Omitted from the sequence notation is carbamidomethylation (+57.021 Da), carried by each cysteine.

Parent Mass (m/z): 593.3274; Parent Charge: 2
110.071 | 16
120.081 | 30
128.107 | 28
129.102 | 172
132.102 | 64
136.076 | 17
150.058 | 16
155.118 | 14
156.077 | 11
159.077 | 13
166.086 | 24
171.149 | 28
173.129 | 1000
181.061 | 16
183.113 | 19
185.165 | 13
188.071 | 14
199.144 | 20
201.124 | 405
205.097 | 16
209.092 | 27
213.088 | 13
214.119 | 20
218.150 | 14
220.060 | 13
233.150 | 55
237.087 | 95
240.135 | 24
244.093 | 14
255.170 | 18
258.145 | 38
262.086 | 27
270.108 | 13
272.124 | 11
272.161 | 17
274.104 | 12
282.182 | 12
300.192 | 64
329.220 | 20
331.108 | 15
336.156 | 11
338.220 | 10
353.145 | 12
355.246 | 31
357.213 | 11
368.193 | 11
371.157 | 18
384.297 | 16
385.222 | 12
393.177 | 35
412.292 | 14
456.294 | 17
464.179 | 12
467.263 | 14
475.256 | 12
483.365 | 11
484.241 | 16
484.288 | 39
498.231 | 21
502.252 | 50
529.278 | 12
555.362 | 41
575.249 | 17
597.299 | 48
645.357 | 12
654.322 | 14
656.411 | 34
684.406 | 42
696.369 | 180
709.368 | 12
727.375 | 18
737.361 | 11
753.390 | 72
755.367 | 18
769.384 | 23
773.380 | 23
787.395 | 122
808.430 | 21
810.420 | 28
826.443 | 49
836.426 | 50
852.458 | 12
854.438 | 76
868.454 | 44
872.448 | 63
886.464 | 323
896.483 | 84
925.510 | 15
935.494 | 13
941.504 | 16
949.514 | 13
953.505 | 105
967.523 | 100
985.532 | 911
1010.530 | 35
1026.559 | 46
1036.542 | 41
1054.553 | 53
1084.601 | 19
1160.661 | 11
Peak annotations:
ion	m/z
y(1)+	132.102
internal GT	159.077
internal VV-CO	171.149
a(2)+	173.129
b(2)-H2O+	183.113
internal VV	199.144
b(2)+	201.124
internal PD	213.088
y(2)+	233.150
internal PDG	270.108
y(3)-H2O+	272.161
internal DGT	274.104
b(3)-H2O+	282.182
b(3)+	300.192
internal VVR	355.246
internal PDGT	371.157
internal VRE	385.222
y(5)-H2O+	484.241
internal VVRE	484.288
internal REPD	498.231
y(5)+	502.252
b(5)+	555.362
a(6)+	656.411
b(6)+	684.406
y(7)-H2O+	769.384
y(7)+	787.395
y(8)-H2O+	868.454
y(8)+	886.464
b(8)+	896.483
a(9)+	925.510
b(9)-H2O+	935.494
b(9)+	953.505
y(9)-H2O+	967.523
y(9)+	985.532
a(10)+	1026.559
b(10)-H2O+	1036.542
b(10)+	1054.553
y(10)+	1084.601
Plausible peptides:
* TVVVREPDGTL [99%]
PTMs: none | Elemental formula: C51H88N14O18 | Intensity explained: 70% | Bonds covered: 9 of 10 | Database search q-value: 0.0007 | Protein match: Mitochondrial Ribosomal Protein, Small (mrps-22, Q9U3Q0) | Location: 145-155 | Species: Caenorhabditis elegans | Specificity: one end was not made by the enzyme

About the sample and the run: The biological source of the sample is Caenorhabditis elegans. The protease used was chymotrypsin.